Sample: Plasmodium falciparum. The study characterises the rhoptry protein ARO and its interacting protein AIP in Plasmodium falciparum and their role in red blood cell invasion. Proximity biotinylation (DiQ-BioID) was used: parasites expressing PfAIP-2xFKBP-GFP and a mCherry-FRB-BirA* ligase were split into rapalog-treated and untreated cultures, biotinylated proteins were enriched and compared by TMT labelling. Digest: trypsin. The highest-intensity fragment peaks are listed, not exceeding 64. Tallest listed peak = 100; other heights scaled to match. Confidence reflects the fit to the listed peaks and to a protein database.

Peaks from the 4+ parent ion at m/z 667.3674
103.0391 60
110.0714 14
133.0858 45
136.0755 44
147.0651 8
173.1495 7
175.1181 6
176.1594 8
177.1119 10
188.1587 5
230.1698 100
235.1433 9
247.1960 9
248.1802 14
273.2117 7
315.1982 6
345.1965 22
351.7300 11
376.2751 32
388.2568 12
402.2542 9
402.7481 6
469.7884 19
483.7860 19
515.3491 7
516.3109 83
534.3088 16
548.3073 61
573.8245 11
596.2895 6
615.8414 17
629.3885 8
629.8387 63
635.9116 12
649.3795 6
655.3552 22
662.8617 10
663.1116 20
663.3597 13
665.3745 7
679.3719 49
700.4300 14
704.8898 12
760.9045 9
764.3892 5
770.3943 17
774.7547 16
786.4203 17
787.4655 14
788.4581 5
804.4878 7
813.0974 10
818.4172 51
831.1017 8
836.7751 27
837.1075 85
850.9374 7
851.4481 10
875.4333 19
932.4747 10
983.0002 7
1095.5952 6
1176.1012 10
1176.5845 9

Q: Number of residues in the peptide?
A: The peptide is 16 residues long.

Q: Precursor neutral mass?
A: Mass (neutral) 2665.440 Da, computed as (m/z − 1.00728) × 4.

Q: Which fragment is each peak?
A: immonium Y (136.0755), whole tag (230.1698), y3-NH3++ (315.1982), b1 (345.1965), b2++ (351.7300), y1 (376.2751), b3++ (402.2542), y5++ (402.7481), b4++ (483.7860), y2-NH3 (515.3491), y7++ (516.3109), b5++ (548.3073), y8++ (573.8245), y3-NH3 (629.3885), b6++ (629.8387), y9++ (655.3552), precursor-H2O++++ (662.8617), precursor-NH3++++ (663.1116), precursor-NH3++++ M+1 (663.3597), b7++ (679.3719), y4-NH3 (700.4300), y10++ (704.8898), b8++ (760.9045), b15+++ (764.3892), y15+++ (774.7547), y11++ (786.4203), y5-NH3 (787.4655), y5 (804.4878), b9++ (818.4172), y12++ (850.9374), b10++ (875.4333), y13++ (932.4747), y14++ (983.0002)

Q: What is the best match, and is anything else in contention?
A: [+229.1629]-DK[+229.1629]TYEYVYDNLSANRK[+229.1629] (0.99)

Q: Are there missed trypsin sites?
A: Cleavage was missed after K2 and R15, for a total of 2.

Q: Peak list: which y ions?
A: y1, y5, y7, y8, y9, y10, y11, y12, y13, y14 and y15.